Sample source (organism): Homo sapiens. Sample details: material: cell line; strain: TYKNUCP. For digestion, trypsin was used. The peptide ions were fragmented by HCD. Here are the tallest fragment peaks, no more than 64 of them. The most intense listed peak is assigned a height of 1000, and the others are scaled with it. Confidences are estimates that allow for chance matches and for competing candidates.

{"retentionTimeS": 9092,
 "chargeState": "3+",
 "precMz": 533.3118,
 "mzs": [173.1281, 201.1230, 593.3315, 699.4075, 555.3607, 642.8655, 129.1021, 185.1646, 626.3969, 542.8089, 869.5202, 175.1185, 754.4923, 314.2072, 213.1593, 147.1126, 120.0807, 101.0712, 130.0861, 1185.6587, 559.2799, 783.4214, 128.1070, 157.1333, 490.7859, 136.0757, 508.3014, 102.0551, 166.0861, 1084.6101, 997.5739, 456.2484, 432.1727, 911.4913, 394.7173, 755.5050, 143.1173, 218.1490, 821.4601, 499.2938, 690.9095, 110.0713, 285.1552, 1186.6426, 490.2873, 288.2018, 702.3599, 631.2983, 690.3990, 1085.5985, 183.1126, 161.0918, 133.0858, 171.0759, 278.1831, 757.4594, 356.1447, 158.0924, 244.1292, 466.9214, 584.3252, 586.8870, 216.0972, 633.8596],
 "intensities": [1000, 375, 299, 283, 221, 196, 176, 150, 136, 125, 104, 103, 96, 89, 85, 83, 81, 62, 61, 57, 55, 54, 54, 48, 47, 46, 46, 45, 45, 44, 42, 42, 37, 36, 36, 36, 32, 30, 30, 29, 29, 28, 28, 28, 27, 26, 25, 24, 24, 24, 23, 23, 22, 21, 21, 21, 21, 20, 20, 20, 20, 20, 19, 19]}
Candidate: SILVTSQDKAPAVIR - 99%
Mods: none | Molecular formula: C70H124N20O22 | Calculated mass: 1596.9199 Da | Error: -4.0 ppm | Matched intensity: 73% | Bonds covered: 11 of 14 | Protein match: Ral guanine nucleotide dissociation stimulator (RALGDS, Q12967) | Residues: 816-830
Ions assigned:
101.0712: imm. Q
158.0924: y1-NH3
173.1281: a2
175.1185: y1
183.1126: b2-H2O
185.1646: int(LV-CO)
201.1230: b2
213.1593: int(LV)
216.0972: int(SQ)
244.1292: int(DK)
278.1831: y5²⁺
288.2018: y2
314.2072: b3
432.1727: int(TSQD)
490.2873: y9-H2O²⁺
499.2938: y9²⁺
542.8089: y10²⁺
555.3607: y5
584.3252: y11-H2O²⁺
593.3315: y11²⁺
626.3969: y6
633.8596: y12-H2O²⁺
642.8655: y12²⁺
690.3990: y13-H2O²⁺
699.4075: y13²⁺
754.4923: y7
869.5202: y8
997.5739: y9
1084.6101: y10
1185.6587: y11